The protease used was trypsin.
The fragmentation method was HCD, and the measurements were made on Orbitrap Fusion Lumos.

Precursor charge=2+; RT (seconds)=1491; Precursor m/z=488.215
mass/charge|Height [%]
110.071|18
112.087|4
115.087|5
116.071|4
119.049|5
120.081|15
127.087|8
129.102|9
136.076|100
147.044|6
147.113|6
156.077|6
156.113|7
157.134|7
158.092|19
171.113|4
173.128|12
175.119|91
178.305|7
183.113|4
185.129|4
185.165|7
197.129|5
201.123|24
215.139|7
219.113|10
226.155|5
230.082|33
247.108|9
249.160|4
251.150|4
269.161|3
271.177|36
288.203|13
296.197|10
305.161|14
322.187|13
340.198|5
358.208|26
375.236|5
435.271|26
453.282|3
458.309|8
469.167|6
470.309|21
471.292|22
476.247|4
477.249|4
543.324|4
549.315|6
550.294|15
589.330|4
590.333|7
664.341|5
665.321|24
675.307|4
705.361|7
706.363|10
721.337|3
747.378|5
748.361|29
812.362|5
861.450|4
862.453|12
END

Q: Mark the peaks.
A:
y1 +R	175.12
y2 +F	322.19
y3 +I	435.27
y4 +N[Deamidated]	550.29
y5 +D	665.32
y6 +M[Oxidation]	812.36
y1-NH3	158.09
y2-NH3	305.16
y6-CH4SO	748.36
b2-CH4SO	247.11
R-NH3 immonium	112.09
F immonium	120.08
Y immonium	136.08

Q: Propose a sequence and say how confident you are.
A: YM[Oxidation]DN[Deamidated]IFR
Conf.: 0.98
Also possible: nothing close

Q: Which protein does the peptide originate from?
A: Tyrosinase copper-binding domain-containing protein (O3P69_015331, A0AAW0T4M2), residues 439 to 445 (other genes whose proteins hold it: 5).

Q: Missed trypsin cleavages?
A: Zero missed sites.

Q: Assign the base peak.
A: m/z 136.076 is Y immonium: the immonium ion of tyrosine.